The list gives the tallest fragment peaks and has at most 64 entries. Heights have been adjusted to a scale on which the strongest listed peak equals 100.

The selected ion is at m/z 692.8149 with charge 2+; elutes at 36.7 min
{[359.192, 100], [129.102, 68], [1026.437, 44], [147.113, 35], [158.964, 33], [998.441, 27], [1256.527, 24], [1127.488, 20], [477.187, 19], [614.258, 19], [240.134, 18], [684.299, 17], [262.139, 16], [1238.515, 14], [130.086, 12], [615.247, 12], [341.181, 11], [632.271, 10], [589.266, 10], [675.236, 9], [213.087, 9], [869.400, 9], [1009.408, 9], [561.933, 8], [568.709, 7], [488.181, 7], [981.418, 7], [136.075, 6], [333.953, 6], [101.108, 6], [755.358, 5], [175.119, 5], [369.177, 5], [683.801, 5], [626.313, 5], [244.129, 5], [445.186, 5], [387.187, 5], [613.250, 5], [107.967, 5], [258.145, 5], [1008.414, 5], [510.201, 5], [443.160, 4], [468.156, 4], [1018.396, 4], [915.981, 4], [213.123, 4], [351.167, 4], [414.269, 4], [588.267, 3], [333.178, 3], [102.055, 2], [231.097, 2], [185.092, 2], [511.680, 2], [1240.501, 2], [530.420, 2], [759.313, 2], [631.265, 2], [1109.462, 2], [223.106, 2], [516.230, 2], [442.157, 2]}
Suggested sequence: KEEENEN(-17.03)GIPDK
Confidence: 70%
Next best: other [30%]
Observed mass: 1383.615 Da
Explained peaks:
{[359.192, 100] = y3, [129.102, 68] = y1-H2O, [1026.437, 44] = b9, [147.113, 35] = y1, [158.964, 33] = unassigned, [998.441, 27] = y9, [1256.527, 24] = y11, [1127.488, 20] = y10, [477.187, 19] = unassigned, [614.258, 19] = unassigned, [240.134, 18] = b2-H2O, [684.299, 17] = precursor-NH3^2, [262.139, 16] = y2, [1238.515, 14] = b11, [130.086, 12] = y1-NH3, [615.247, 12] = unassigned, [341.181, 11] = y3-H2O, [632.271, 10] = unassigned, [589.266, 10] = unassigned, [675.236, 9] = unassigned, [213.087, 9] = int(PD), [869.400, 9] = y8, [1009.408, 9] = b9-NH3, [561.933, 8] = unassigned, [568.709, 7] = unassigned, [488.181, 7] = unassigned, [981.418, 7] = y9-NH3, [136.075, 6] = unassigned, [333.953, 6] = unassigned, [101.108, 6] = a1, [755.358, 5] = y7, [175.119, 5] = unassigned, [369.177, 5] = b3-H2O, [683.801, 5] = unassigned, [626.313, 5] = y6, [244.129, 5] = y2-H2O, [445.186, 5] = unassigned, [387.187, 5] = b3, [613.250, 5] = b5-NH3, [107.967, 5] = unassigned, [258.145, 5] = b2, [1008.414, 5] = unassigned, [510.201, 5] = unassigned, [443.160, 4] = unassigned, [468.156, 4] = unassigned, [1018.396, 4] = unassigned, [915.981, 4] = unassigned, [213.123, 4] = unassigned, [351.167, 4] = unassigned, [414.269, 4] = unassigned, [588.267, 3] = unassigned, [333.178, 3] = unassigned, [102.055, 2] = E immonium, [231.097, 2] = unassigned, [185.092, 2] = int(PD-CO), [511.680, 2] = unassigned, [1240.501, 2] = unassigned, [530.420, 2] = unassigned, [759.313, 2] = b6, [631.265, 2] = unassigned, [1109.462, 2] = unassigned, [223.106, 2] = unassigned, [516.230, 2] = b4, [442.157, 2] = unassigned}

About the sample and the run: Origin (species): Arabidopsis thaliana. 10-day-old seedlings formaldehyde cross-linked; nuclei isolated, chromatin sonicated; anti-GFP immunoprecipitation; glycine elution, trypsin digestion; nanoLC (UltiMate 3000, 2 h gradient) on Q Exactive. The sample: material: seedling nuclei; time: 10 days old; genotype: DEK3 T313D-GFP (phospho-mimic); treatment: GFP immunoprecipitation; extract: anti-GFP pull-down of cross-linked nuclear extract. Proteins were proteolysed with trypsin. Which instrument and fragmentation? Q Exactive and HCD.